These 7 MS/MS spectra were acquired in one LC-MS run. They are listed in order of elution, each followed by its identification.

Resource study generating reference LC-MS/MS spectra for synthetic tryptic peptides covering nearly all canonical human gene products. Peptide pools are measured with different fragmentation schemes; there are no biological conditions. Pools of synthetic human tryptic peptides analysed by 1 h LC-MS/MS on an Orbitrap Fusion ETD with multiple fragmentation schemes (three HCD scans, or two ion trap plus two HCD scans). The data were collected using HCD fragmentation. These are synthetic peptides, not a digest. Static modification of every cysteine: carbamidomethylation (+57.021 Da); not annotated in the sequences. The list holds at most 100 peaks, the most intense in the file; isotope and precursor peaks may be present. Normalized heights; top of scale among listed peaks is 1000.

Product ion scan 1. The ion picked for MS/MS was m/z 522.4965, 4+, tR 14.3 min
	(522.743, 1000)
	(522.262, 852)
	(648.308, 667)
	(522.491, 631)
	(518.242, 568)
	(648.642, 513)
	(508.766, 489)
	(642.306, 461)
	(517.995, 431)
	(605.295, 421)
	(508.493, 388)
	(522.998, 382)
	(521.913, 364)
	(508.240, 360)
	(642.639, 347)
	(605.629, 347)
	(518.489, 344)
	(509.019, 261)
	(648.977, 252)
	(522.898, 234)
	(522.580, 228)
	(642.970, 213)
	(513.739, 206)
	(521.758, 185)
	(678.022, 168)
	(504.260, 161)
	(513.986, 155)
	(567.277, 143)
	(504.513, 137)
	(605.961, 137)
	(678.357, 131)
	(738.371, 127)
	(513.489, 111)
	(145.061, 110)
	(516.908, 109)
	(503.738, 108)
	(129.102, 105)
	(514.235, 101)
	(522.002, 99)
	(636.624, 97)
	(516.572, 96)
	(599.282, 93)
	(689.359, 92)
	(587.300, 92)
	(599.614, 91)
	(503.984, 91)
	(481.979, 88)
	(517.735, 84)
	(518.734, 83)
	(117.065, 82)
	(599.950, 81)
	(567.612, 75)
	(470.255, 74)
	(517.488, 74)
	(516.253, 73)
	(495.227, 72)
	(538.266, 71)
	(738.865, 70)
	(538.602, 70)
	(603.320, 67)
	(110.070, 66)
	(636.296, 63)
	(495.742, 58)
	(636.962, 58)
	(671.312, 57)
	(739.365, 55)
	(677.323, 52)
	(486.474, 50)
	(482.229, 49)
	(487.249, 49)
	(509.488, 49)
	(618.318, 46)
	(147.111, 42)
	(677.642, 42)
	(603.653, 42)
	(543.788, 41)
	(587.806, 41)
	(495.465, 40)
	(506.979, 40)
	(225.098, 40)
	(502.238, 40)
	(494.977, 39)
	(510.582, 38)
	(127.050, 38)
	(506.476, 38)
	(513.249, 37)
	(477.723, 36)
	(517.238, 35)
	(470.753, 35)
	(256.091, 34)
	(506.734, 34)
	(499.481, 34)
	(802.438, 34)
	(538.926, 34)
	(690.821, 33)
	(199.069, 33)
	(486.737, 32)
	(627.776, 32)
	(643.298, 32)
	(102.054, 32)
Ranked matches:
  GSENSHSSQSFHLASNKNR (99%)
Elemental formula: C84H131N31O32; Theoretical neutral mass: 2085.9576 Da; Mass error: -0.4 ppm; Neutral mass: 2085.957 Da
Identified fragments:
102.054 imm E
110.070 imm H
117.065 a2
127.050 b2-H2O
145.061 b2
256.091 b3-H2O
470.255 y8(2+)
470.753 y8(2+) isotope
508.240 y18(4+)
508.493 y18(4+) isotope
517.995 precursor-H2O(4+)
518.242 precursor-NH3(4+)
518.489 precursor-NH3(4+) isotope
522.491 precursor(4+)
522.743 precursor(4+) isotope
522.998 precursor(4+) 2nd isotope
538.266 y14(3+)
538.602 y14(3+) isotope
543.788 y9(2+)
567.277 y15(3+)
567.612 y15(3+) isotope
587.300 y10(2+)
587.806 y10(2+) isotope
605.295 y16(3+)
605.629 y16(3+) isotope
605.961 y16(3+) 2nd isotope
618.318 y5
648.308 y17(3+)
648.642 y17(3+) isotope
648.977 y17(3+) 2nd isotope
677.323 y18(3+)
689.359 y6
738.371 y13(2+)
802.438 y7

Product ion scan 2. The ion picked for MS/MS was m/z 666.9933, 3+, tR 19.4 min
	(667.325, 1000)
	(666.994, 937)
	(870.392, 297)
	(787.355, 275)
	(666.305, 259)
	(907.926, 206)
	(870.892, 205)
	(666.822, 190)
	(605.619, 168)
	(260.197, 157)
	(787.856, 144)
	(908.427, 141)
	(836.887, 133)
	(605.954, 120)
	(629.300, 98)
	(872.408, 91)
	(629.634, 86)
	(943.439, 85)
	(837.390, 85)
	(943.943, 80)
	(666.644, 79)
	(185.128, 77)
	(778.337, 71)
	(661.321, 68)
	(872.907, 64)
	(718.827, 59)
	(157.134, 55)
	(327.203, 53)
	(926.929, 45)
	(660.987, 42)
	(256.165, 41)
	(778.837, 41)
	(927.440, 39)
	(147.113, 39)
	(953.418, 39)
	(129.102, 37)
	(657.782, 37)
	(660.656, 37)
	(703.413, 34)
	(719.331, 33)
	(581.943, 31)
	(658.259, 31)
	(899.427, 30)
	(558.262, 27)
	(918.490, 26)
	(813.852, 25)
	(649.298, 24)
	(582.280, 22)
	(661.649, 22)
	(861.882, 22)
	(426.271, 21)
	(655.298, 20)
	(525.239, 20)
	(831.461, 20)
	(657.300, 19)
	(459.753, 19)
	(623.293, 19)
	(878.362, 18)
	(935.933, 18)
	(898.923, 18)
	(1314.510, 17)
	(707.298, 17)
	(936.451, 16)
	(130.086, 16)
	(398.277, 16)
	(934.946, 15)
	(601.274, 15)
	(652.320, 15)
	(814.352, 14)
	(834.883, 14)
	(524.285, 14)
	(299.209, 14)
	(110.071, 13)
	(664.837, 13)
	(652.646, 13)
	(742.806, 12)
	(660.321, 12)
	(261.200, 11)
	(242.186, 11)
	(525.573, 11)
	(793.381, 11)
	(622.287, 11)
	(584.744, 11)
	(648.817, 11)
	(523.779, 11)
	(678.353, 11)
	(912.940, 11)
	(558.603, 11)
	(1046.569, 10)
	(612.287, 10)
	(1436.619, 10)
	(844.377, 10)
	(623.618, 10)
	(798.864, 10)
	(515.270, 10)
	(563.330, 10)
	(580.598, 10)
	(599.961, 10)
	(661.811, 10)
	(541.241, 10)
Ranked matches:
  LAAAVHDCDQSQTARDLK (99%)
Elemental formula: C81H135N27O30S; Theoretical neutral mass: 1997.9589 Da; Mass error: -0.4 ppm; Neutral mass: 1997.958 Da
Identified fragments:
110.071 imm H
129.102 y1-H2O
130.086 y1-NH3
147.113 y1
157.134 a2
185.128 b2
242.186 y2-H2O
256.165 b3
260.197 y2
261.200 y2 isotope
299.209 a4
327.203 b4
398.277 a5
426.271 b5
459.753 y8(2+)
515.270 y9-NH3(2+)
523.779 y9(2+)
524.285 y9(2+) isotope
541.241 b10(2+)
563.330 b6
581.943 y15(3+)
582.280 y15(3+) isotope
605.619 y16(3+)
605.954 y16(3+) isotope
629.300 y17(3+)
629.634 y17(3+) isotope
661.321 y11(2+)
666.994 precursor(3+)
667.325 precursor(3+) isotope
678.353 b7
703.413 y6
718.827 y12(2+)
719.331 y12(2+) isotope
778.337 y13-H2O(2+)
778.837 y13-H2O(2+) isotope
787.355 y13(2+)
787.856 y13(2+) isotope
831.461 y7
836.887 y14(2+)
837.390 y14(2+) isotope
861.882 b16-NH3(2+)
870.392 b16(2+)
870.892 b16(2+) isotope
872.408 y15(2+)
872.907 y15(2+) isotope
898.923 y16-H2O(2+)
899.427 y16-NH3(2+)
907.926 y16(2+)
908.427 y16(2+) isotope
918.490 y8
926.929 b17(2+)
934.946 y17-NH3(2+)
943.439 y17(2+)
943.943 y17(2+) isotope
953.418 b9
1046.569 y9
1436.619 y12

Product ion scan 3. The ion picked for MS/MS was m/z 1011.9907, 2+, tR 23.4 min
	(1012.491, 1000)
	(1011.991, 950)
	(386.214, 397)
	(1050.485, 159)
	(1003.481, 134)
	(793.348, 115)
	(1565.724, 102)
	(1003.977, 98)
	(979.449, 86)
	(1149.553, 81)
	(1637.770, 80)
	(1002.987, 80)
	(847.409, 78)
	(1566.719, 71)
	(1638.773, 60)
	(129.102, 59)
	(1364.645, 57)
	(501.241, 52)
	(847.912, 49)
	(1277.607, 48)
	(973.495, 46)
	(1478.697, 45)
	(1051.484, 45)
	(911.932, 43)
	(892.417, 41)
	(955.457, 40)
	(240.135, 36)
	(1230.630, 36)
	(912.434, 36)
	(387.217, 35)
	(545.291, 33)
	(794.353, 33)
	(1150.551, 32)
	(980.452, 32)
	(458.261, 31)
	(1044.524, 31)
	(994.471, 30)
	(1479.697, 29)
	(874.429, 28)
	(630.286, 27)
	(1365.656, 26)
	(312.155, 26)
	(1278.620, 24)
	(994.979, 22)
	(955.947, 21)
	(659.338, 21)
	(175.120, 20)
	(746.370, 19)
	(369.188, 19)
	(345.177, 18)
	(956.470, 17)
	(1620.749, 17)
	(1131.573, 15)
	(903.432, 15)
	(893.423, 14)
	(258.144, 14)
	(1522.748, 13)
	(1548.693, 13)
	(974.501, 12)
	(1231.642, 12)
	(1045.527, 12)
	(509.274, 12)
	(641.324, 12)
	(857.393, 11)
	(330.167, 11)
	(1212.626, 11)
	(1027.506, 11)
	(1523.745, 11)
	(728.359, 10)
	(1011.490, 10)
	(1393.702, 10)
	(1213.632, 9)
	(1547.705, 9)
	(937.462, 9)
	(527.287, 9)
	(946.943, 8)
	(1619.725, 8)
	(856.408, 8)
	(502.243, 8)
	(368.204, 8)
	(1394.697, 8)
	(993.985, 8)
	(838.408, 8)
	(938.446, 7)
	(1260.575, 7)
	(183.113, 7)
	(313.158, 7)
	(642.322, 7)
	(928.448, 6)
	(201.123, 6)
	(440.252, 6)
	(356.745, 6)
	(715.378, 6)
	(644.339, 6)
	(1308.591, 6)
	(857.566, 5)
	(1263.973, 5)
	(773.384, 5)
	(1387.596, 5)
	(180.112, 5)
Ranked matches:
  LSEKSNSQVASVYEDPNR (99%)
Elemental formula: C84H135N25O33; Theoretical neutral mass: 2021.9654 Da; Mass error: +0.7 ppm; Neutral mass: 2021.967 Da
Identified fragments:
175.120 y1
183.113 b2-H2O
201.123 b2
240.135 internal EK-H2O
258.144 internal EK
312.155 b3-H2O
313.158 b3-H2O isotope
330.167 b3
345.177 internal SEK
368.204 y3-H2O
369.188 y3-NH3
386.214 y3
387.217 y3 isotope
440.252 b4-H2O
458.261 b4
501.241 y4
502.243 y4 isotope
527.287 b5-H2O
545.291 b5
630.286 y5
641.324 b6-H2O
642.322 b6-H2O isotope
659.338 b6
728.359 b7-H2O
746.370 b7
793.348 y6
794.353 y6 isotope
838.408 y15-H2O(2+)
847.409 y15(2+)
847.912 y15(2+) isotope
856.408 b8-H2O
857.393 b8-NH3
874.429 b8
892.417 y7
893.423 y7 isotope
903.432 y16-NH3(2+)
911.932 y16(2+)
912.434 y16(2+) isotope
946.943 y17-NH3(2+)
955.457 y17(2+)
973.495 b9
974.501 b9 isotope
979.449 y8
980.452 y8 isotope
1002.987 precursor-H2O(2+)
1003.481 precursor-NH3(2+)
1003.977 precursor-NH3(2+) isotope
1011.991 precursor(2+)
1012.491 precursor(2+) isotope
1027.506 b10-NH3
1044.524 b10
1045.527 b10 isotope
1050.485 y9
1051.484 y9 isotope
1131.573 b11
1149.553 y10
1150.551 y10 isotope
1212.626 b12-H2O
1213.632 b12-H2O isotope
1230.630 b12
1231.642 b12 isotope
1260.575 y11-NH3
1277.607 y11
1278.620 y11 isotope
1364.645 y12
1365.656 y12 isotope
1393.702 b13
1394.697 b13 isotope
1478.697 y13
1479.697 y13 isotope
1522.748 b14
1523.745 b14 isotope
1547.705 y14-H2O
1548.693 y14-NH3
1565.724 y14
1566.719 y14 isotope
1620.749 b15-NH3
1637.770 b15
1638.773 b15 isotope

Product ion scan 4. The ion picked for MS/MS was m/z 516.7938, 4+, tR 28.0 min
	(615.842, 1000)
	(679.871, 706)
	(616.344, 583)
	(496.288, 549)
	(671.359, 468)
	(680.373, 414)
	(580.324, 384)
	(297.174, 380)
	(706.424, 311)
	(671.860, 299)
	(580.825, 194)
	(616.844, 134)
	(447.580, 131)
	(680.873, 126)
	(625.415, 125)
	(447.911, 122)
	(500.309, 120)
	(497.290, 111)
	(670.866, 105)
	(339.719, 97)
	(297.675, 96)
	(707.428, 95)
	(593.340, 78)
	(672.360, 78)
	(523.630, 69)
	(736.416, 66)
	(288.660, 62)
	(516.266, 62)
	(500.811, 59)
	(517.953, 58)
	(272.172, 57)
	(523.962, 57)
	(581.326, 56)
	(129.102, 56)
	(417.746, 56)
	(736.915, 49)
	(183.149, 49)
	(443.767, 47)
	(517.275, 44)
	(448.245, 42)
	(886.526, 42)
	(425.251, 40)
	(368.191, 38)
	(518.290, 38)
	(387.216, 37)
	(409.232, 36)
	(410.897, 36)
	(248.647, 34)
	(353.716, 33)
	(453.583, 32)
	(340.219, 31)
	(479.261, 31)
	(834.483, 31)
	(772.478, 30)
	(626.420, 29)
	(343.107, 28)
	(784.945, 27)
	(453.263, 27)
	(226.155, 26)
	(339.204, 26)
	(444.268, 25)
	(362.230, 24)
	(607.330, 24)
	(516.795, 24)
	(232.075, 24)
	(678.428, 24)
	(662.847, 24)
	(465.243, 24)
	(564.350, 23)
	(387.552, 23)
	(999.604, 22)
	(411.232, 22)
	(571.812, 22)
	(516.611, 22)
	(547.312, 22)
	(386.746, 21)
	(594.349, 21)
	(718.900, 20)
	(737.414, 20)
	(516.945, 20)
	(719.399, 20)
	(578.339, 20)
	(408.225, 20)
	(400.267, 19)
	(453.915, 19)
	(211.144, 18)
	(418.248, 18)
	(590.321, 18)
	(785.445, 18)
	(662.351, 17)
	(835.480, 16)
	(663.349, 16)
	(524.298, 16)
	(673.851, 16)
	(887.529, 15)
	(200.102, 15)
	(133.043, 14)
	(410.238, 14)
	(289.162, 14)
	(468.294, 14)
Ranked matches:
  KPAQAPIQACLNFPKKPR (99%)
Elemental formula: C93H154N28O23S; Theoretical neutral mass: 2063.1462 Da; Mass error: -0.1 ppm; Neutral mass: 2063.146 Da
Identified fragments:
133.043 imm C(cam)
183.149 internal PI-CO
200.102 internal AQ
211.144 internal PI
226.155 b2
232.075 internal AC
248.647 b5(2+)
272.172 y2
288.660 b6-NH3(2+)
289.162 b6-NH3(2+) isotope
297.174 b6(2+)
297.675 b6(2+) isotope
339.204 internal PIQ
353.716 b7(2+)
368.191 internal PAQA
386.746 y6(2+)
387.216 y9(3+)
387.552 y9(3+) isotope
400.267 y3
408.225 b4-NH3
409.232 b8-NH3(2+)
410.238 internal QAPI
410.897 y10(3+)
411.232 y10(3+) isotope
417.746 b8(2+)
418.248 b8(2+) isotope
425.251 b4
443.767 y7(2+)
444.268 y7(2+) isotope
453.263 b9(2+)
453.583 y11(3+)
453.915 y11(3+) isotope
465.243 internal PAQAP
468.294 a5
479.261 b5-NH3
496.288 b5
497.290 b5 isotope
500.309 y8(2+)
500.811 y8(2+) isotope
516.795 precursor(4+)
523.630 y13(3+)
523.962 y13(3+) isotope
524.298 y13(3+) 2nd isotope
547.312 y14(3+)
571.812 y9-NH3(2+)
580.324 y9(2+)
580.825 y9(2+) isotope
581.326 y9(2+) 2nd isotope
593.340 b6
607.330 y10-NH3(2+)
615.842 y10(2+)
616.344 y10(2+) isotope
616.844 y10(2+) 2nd isotope
625.415 y5
626.420 y5 isotope
671.359 y11-NH3(2+)
671.860 y11-NH3(2+) isotope
672.360 y11-NH3(2+) 2nd isotope
678.428 a7
679.871 y11(2+)
680.373 y11(2+) isotope
680.873 y11(2+) 2nd isotope
706.424 b7
707.428 b7 isotope
736.416 y12(2+)
736.915 y12(2+) isotope
737.414 y12(2+) 2nd isotope
772.478 y6
784.945 y13(2+)
785.445 y13(2+) isotope
834.483 b8
835.480 b8 isotope
886.526 y7
887.529 y7 isotope
999.604 y8

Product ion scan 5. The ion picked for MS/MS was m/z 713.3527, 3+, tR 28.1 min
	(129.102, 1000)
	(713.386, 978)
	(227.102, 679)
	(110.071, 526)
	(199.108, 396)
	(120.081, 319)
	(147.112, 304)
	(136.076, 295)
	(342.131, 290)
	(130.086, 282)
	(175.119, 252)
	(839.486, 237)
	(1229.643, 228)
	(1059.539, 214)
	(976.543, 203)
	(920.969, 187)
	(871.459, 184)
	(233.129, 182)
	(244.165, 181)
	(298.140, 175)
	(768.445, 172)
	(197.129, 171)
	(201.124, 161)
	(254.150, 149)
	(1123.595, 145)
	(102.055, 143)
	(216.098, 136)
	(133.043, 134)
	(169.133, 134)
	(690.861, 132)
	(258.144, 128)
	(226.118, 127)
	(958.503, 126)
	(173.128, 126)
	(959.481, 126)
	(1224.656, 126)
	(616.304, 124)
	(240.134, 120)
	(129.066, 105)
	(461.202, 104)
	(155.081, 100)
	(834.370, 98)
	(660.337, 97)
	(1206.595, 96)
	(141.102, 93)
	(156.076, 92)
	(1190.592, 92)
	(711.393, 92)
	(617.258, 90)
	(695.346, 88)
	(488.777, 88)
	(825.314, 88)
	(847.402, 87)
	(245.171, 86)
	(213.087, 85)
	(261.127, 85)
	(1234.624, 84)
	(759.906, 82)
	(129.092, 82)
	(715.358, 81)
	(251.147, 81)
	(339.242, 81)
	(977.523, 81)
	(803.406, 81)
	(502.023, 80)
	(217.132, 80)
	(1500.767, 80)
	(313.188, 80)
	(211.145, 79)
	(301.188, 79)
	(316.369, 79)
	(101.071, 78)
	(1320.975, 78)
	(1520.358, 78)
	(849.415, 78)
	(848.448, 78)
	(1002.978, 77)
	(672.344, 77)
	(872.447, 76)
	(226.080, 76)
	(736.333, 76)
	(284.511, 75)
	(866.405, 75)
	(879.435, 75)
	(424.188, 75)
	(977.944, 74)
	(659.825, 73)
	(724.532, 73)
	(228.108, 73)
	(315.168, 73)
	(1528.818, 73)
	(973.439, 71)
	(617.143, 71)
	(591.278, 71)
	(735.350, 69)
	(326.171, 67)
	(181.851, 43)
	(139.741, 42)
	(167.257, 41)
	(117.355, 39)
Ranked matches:
  PEAPEDFQTFHASLQHRK (99%)
Elemental formula: C95H140N28O29; Theoretical neutral mass: 2137.0341 Da; Mass error: +1.0 ppm; Neutral mass: 2137.036 Da
Identified fragments:
101.071 imm Q
102.055 imm E
110.071 imm H
120.081 imm F
129.102 y1-H2O
130.086 y1-NH3
147.112 y1
199.108 a2
227.102 b2
228.108 b2 isotope
298.140 b3
342.131 internal PED
488.777 y8(2+)
617.258 internal PEDFQ
768.445 y6
839.486 y7
920.969 y15(2+)
976.543 y8
1123.595 y9
1224.656 y10

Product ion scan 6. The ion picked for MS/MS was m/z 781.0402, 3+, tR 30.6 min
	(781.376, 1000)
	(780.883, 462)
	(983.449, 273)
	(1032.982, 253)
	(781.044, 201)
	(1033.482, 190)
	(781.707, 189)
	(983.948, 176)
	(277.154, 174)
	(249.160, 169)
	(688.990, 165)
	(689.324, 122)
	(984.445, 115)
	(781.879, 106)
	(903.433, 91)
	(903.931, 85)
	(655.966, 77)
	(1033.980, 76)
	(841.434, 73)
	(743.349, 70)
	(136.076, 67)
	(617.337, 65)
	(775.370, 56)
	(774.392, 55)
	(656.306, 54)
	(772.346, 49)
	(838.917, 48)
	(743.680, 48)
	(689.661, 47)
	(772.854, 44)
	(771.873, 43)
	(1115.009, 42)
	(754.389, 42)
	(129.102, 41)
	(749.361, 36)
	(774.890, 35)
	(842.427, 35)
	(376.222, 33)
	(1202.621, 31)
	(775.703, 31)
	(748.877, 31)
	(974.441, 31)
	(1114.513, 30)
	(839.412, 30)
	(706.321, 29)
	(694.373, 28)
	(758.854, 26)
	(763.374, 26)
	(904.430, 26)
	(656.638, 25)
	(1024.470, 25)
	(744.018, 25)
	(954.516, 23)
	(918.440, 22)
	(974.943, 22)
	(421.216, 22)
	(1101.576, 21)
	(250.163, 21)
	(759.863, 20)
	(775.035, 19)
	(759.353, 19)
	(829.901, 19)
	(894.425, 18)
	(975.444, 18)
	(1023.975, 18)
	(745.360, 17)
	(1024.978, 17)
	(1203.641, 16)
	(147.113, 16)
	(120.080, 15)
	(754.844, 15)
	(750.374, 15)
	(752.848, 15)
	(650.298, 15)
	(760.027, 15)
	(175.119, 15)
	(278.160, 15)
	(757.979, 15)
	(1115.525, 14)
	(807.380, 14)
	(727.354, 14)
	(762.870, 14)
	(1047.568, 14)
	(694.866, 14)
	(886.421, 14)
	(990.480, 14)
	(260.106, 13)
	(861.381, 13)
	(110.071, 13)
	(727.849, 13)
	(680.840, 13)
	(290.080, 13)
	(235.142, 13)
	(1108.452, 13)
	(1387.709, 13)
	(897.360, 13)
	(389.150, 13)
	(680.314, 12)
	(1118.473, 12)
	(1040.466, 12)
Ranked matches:
  LYVCEECGKTFISHSNLQR (99%)
Elemental formula: C100H157N29O32S2; Theoretical neutral mass: 2340.0991 Da; Mass error: -0.1 ppm; Neutral mass: 2340.099 Da
Identified fragments:
110.071 imm H
120.080 imm F
136.076 imm Y
175.119 y1
249.160 a2
250.163 a2 isotope
260.106 internal VC
277.154 b2
278.160 b2 isotope
290.080 internal CE
376.222 b3
389.150 internal VCE
421.216 y7(2+)
617.337 y5
655.966 y16(3+)
656.306 y16(3+) isotope
656.638 y16(3+) 2nd isotope
688.990 y17(3+)
689.324 y17(3+) isotope
689.661 y17(3+) 2nd isotope
694.373 y12(2+)
743.349 y18(3+)
743.680 y18(3+) isotope
744.018 y18(3+) 2nd isotope
754.389 y6
774.392 y13(2+)
774.890 y13(2+) isotope
775.035 precursor-H2O(3+)
775.370 precursor-NH3(3+)
775.703 precursor-NH3(3+) isotope
781.044 precursor(3+)
829.901 y14-H2O(2+)
838.917 y14(2+)
839.412 y14(2+) isotope
841.434 y7
894.425 y15-H2O(2+)
903.433 y15(2+)
903.931 y15(2+) isotope
904.430 y15(2+) 2nd isotope
954.516 y8
974.441 y16-H2O(2+)
974.943 y16-H2O(2+) isotope
975.444 y16-H2O(2+) 2nd isotope
983.449 y16(2+)
983.948 y16(2+) isotope
984.445 y16(2+) 2nd isotope
1023.975 y17-H2O(2+)
1024.470 y17-NH3(2+)
1024.978 y17-NH3(2+) isotope
1032.982 y17(2+)
1033.482 y17(2+) isotope
1033.980 y17(2+) 2nd isotope
1101.576 y9
1114.513 y18(2+)
1115.009 y18(2+) isotope
1202.621 y10

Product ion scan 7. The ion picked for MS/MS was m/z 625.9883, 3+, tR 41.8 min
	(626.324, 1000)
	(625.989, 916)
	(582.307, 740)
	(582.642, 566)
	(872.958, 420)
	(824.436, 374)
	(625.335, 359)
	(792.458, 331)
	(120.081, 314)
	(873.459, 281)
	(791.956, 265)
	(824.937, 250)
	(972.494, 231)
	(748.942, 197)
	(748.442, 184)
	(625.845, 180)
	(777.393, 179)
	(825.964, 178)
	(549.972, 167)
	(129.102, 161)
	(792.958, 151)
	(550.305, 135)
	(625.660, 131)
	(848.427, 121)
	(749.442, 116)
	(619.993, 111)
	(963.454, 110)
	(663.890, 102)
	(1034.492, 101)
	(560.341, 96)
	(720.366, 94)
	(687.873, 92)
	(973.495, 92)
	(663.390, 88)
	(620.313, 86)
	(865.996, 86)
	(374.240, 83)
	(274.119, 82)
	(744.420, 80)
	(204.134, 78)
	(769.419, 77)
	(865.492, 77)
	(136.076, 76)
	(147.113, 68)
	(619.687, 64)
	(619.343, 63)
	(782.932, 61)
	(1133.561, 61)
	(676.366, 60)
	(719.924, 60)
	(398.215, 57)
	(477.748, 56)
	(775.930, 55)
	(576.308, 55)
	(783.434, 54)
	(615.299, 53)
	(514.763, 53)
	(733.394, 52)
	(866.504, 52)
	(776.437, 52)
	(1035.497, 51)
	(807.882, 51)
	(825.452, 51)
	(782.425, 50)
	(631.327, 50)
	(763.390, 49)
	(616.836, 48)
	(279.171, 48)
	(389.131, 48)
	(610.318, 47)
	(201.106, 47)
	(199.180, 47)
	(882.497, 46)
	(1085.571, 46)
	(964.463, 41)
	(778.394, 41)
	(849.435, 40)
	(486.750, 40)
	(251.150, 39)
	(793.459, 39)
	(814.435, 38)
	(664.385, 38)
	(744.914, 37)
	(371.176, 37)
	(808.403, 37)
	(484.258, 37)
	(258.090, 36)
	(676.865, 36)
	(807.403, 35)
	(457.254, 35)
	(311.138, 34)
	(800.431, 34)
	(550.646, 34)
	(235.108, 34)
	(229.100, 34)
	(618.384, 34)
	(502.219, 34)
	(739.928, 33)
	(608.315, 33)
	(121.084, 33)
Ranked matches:
  MPCLLKVADAGCSVGLGK (99%)
Elemental formula: C79H138N22O24S3; Theoretical neutral mass: 1874.9416 Da; Mass error: +0.8 ppm; Neutral mass: 1874.943 Da
Identified fragments:
129.102 y1-H2O
147.113 y1
201.106 a2
204.134 y2
229.100 b2
371.176 internal PCL
374.240 y4
389.131 b3
457.254 b8(2+)
484.258 internal PCLL
502.219 b4
514.763 b9(2+)
560.341 y6
582.307 y17(3+)
582.642 y17(3+) isotope
615.299 b5
620.313 precursor-NH3(3+)
625.989 precursor(3+)
626.324 precursor(3+) isotope
631.327 y13(2+)
687.873 y14(2+)
720.366 y7
744.420 y15(2+)
777.393 y8
778.394 y8 isotope
824.436 y16(2+)
824.937 y16(2+) isotope
848.427 y9
849.435 y9 isotope
872.958 y17(2+)
873.459 y17(2+) isotope
963.454 y10
964.463 y10 isotope
1034.492 y11
1035.497 y11 isotope
1133.561 y12